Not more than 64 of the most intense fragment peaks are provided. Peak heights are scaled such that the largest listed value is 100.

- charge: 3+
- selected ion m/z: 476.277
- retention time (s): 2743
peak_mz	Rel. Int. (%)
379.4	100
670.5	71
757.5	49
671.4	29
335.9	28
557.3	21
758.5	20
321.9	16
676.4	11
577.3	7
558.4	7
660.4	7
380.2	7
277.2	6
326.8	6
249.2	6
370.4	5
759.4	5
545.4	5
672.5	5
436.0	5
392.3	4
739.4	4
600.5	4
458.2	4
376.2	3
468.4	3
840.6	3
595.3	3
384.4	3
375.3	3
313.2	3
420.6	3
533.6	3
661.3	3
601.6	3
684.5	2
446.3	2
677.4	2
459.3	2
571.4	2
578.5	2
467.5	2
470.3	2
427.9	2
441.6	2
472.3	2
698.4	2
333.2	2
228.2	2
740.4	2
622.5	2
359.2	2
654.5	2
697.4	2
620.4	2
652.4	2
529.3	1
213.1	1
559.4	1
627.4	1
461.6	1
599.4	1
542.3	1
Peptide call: VKVTEIPDGLLDK (confidence 99%)
Modifications: none
Chemical formula: C64H111N15O21
Intensity explained: 72%
Cleavages seen: 6 of 12
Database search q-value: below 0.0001
From protein: Glycine cleavage system H protein (gcvH, A0A9X5LUX4)
Position in protein: 102-114
Protein's organism: Cutibacterium granulosum
Precursor neutral mass: 1425.809 Da
Ion assignments:
  375.3 y3
  545.4 y5
  660.4 y6
  757.5 y7
  379.4 y7++
  436.0 y8++
  600.5 y11++
  557.3 b5
  670.5 b6
  335.9 b6++
  384.4 b7++
  321.9 y6-H2O++
  558.4 b5 M+1
  661.3 y6 M+1
  671.4 b6 M+1
  758.5 y7 M+1

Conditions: The sample originates from Cutibacterium granulosum DSM 20700. Cleaved with trypsin. The peptide ions were fragmented by CID; the mass spectrometer was Orbitrap Fusion Lumos. Fragment masses are of low resolution, good to about 0.5 m/z.